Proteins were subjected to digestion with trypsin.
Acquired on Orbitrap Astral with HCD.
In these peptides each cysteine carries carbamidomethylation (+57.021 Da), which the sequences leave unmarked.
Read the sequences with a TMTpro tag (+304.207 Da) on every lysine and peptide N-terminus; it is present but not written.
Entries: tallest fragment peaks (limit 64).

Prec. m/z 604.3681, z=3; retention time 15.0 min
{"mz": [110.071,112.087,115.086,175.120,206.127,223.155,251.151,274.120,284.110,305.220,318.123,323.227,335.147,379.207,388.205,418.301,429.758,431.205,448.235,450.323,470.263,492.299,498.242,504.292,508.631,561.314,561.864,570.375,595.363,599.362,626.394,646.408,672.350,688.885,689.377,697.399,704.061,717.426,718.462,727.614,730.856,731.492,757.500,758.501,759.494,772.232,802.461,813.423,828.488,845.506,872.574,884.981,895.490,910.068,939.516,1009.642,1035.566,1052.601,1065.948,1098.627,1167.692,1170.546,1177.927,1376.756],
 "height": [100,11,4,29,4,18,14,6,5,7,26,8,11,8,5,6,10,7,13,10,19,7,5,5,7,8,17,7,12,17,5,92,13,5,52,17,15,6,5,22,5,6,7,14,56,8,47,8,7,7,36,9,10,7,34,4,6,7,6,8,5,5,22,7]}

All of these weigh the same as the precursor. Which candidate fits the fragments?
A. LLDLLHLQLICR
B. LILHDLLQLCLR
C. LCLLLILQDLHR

Option A. Compare the matched b and y ions: 16 for A, 9 for B and 3 for C.

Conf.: 99%
What each peak is: y1 at 175.120 | y2 at 335.147 | y3 at 448.235 | y4 at 561.314 | y5 at 689.377 | y6 at 802.461 | y7 at 939.516 | y7++ at 470.263 | y8 at 1052.601 | y11++ at 697.399 | b1 at 418.301 | b3 at 646.408 | b4 at 759.494 | b5 at 872.574 | b6 at 1009.642 | b7++ at 561.864 | y2-NH3 at 318.123 | y3-NH3 at 431.205 | y5-NH3 at 672.350 | y8-NH3 at 1035.566 | y11-NH3 at 1376.756 | y11-NH3++ at 688.885 | int LH-CO at 223.155 | int LH at 251.151 | int IC at 274.120 | int HLQ at 379.207 | immonium H at 110.071 | immonium R-NH3 at 112.087